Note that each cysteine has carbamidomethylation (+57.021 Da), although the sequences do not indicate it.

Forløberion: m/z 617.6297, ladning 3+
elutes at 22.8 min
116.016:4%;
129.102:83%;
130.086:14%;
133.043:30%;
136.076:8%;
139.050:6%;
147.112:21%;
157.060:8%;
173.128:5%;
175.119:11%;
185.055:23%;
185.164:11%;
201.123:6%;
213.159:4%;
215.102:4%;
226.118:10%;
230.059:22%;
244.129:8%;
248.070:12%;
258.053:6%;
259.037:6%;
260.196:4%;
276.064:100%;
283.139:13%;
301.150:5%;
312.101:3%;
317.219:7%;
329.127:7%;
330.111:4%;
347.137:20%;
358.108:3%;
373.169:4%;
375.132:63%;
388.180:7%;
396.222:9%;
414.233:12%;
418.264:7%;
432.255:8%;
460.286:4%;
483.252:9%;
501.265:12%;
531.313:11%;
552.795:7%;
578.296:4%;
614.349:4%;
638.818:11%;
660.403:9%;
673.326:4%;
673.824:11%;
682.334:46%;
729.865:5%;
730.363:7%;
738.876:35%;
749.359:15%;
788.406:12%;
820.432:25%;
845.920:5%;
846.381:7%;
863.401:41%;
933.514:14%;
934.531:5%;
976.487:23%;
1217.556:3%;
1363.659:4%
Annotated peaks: 147.112: y(1) +K, 260.196: y(2) +I, 317.219: y(3) +G, 418.264: y(4) +T, 578.296: y(5) +C, 749.359: y(7) +GN, 863.401: y(8) +N, 976.487: y(9) +I, 552.795: y(10)(2+) +K, 638.818: y(12)(2+) +GD, 1363.659: y(13) +S, 682.334: y(13)(2+), 738.876: y(14)(2+) +I, 788.406: y(15)(2+) +V, 845.920: y(16)(2+) +D, 276.064: b(2) +CD, 375.132: b(3) +V, 129.102: y(1)-H2O, 130.086: y(1)-NH3, 201.123: y(4)-NH3(2+), 846.381: y(8)-NH3, 673.326: y(13)-H2O(2+), 673.824: y(13)-NH3(2+), 729.865: y(14)-H2O(2+), 730.363: y(14)-NH3(2+), 258.053: b(2)-H2O, 133.043: a(1), 248.070: a(2), 347.137: a(3), 185.164: int. VI-CO, 213.159: int. VI, 215.102: int. DV, 244.129: int. DK, 301.150: int. GDK, 373.169: int. ISGD, 388.180: int. SGDK, 414.233: int. GDKI
Sequences that fit:
  CDVISGDKINGNCTGIK (99%)
Mods: only the fixed ones
Calculated mass: 1849.8662 Da
Precursor mass error: +0.6 ppm
Share of listed intensity explained: 73%
Residues the ladder does not order: G6-D7, G11-N12

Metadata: Taxonomy: Homo sapiens. The sample: material: urine; clinical group: healthy; extract: protein fraction (ultrafiltration retentate, digested); fraction: fraction 6; method: LC-MS/MS, Q Exactive. Tandem mass spectra were obtained by HCD.